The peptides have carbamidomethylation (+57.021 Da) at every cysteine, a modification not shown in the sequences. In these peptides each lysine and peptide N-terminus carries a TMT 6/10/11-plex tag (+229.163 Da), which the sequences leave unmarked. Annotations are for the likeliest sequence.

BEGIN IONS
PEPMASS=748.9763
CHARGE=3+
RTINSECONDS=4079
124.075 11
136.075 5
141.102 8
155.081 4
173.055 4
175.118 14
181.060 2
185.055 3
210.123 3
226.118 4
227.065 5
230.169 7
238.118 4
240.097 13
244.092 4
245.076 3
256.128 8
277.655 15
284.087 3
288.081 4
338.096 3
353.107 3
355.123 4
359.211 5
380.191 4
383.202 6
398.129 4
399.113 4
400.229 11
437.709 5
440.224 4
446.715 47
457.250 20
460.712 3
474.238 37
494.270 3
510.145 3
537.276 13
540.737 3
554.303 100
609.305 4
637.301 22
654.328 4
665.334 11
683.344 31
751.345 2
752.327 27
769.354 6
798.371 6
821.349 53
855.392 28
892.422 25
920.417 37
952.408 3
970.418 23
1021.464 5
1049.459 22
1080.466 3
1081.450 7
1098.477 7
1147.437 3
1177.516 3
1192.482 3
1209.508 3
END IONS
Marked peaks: 554.303 -> y5, 821.349 -> b5-H3PO4, 920.417 -> b6-H3PO4, 474.238 -> b2, 683.344 -> y6, 855.392 -> y8, 752.327 -> b4, 970.418 -> y9, 637.301 -> b3, 1049.459 -> b7-H3PO4, 457.250 -> y4, 277.655 -> y5 2+, 175.118 -> y1, 537.276 -> y5-NH3, 400.229 -> y3, 665.334 -> y6-H2O, 1081.450 -> y10-NH3, 230.169 -> cleaved tag, 1098.477 -> y10, 798.371 -> y7, 383.202 -> y3-NH3, 359.211 -> b1, 227.065 -> internal DE-H2O, 136.075 -> immonium Y, 380.191 -> internal PGPQ, 288.081 -> internal DGD, 440.224 -> y4-NH3, 226.118 -> internal PQ, 244.092 -> internal QD, 173.055 -> internal DG, 155.081 -> internal PG, 609.305 -> a3, 245.076 -> internal DE, 1080.466 -> y10-H2O, 540.737 -> y10-H2O 2+, 1209.508 -> y11-H2O, 1147.437 -> b7, 1177.516 -> b8-H3PO4, 952.408 -> y9-H2O
Ranked matches: {"EDYDS[Phospho]VEQDGDEPGPQR": "99%"}
Mods: phosphorylation on S5 | Formula: C86[13C]4H135N23[15N]O41P | Error: +0.5 ppm | Explained intensity: 76% | Organism: Homo sapiens | Measured neutral mass: 2243.907 Da

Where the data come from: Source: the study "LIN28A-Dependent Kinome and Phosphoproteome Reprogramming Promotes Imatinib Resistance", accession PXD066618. Species of origin: Homo sapiens. Digestion of the proteins employed trypsin. Tandem mass spectra were obtained on Q Exactive Plus by means of HCD fragmentation.